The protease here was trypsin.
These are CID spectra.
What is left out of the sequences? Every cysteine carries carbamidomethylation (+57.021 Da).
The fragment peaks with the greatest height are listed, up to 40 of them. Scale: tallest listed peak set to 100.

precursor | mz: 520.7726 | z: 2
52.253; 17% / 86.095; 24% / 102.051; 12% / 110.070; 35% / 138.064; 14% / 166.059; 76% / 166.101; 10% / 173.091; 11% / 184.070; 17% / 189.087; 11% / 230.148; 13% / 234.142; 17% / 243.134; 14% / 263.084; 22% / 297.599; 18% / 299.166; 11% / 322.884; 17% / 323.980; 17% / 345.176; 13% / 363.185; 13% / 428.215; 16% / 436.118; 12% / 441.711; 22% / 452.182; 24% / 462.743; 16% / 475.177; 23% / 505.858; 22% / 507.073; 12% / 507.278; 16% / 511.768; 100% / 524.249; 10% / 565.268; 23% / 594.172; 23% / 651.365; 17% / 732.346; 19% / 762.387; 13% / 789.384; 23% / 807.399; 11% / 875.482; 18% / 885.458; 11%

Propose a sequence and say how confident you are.
- (fo)-HTANLIESK (0.85)
- anything else (0.15)

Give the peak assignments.
y2 234.142, y3 363.185, y8 875.482, b1 166.059, b4 452.182, b5 565.268, b7 807.399, y3-H2O 345.176, b7-H2O 789.384, a1 138.064, precursor-H2O^2 511.768, int(TA) 173.091, int(IE) 243.134, imm L/I 86.095, imm H 110.070

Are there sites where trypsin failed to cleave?
Count: 0.

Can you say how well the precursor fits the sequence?
The calculated m/z is 520.7722, so the error is +0.8 ppm.

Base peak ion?
It is precursor-H2O^2 at m/z 511.768: the whole peptide after loss of water.